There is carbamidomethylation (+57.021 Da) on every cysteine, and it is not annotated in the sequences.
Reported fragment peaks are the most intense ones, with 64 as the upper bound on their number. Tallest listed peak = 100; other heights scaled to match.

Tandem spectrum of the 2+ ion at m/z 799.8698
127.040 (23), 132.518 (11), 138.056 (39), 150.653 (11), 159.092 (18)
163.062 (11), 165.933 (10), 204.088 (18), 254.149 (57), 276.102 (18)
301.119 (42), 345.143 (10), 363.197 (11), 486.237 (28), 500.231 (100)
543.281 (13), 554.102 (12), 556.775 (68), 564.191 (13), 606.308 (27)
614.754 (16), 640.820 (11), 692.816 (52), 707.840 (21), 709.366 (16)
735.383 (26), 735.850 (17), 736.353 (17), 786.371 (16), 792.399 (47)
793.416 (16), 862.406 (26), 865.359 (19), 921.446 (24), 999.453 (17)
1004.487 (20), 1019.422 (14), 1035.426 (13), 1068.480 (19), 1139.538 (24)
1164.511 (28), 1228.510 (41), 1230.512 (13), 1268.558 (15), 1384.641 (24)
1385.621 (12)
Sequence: GTLVCM(+15.99)EGPQFSTR
P(correct): 90%
Could also be: none close
Mods: oxidation on M6
Calculated mass: 1597.7229 Da
Matched intensity: 26%
Source protein: S-methyl-5'-thioadenosine phosphorylase (AO090001000546, Q2UN10)
Measured neutral mass: 1597.725 Da
Order not fixed by the main ion series: G1-V4, P9-F11, S12-R14
Peak assignments: 254.149 = b(3)-H2O | 363.197 = y(3) | 614.754 = y(10)^2+ | 735.383 = y(6) | 792.399 = y(7) | 921.446 = y(8) | 1004.487 = y(9)-CH4SO | 1068.480 = y(9) | 1164.511 = y(10)-CH4SO | 1228.510 = y(10)

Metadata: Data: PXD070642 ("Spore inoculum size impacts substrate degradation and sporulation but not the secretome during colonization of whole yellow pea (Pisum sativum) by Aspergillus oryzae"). The study covers Lathyrus oleraceus and Aspergillus oryzae RIB40. Experimental condition: material: aqueous extract of colonized pea; time: 7 days; medium: whole yellow pea (solid-state fermentation). Proteolysis was carried out with trypsin. The peptides were measured on Orbitrap Exploris 480.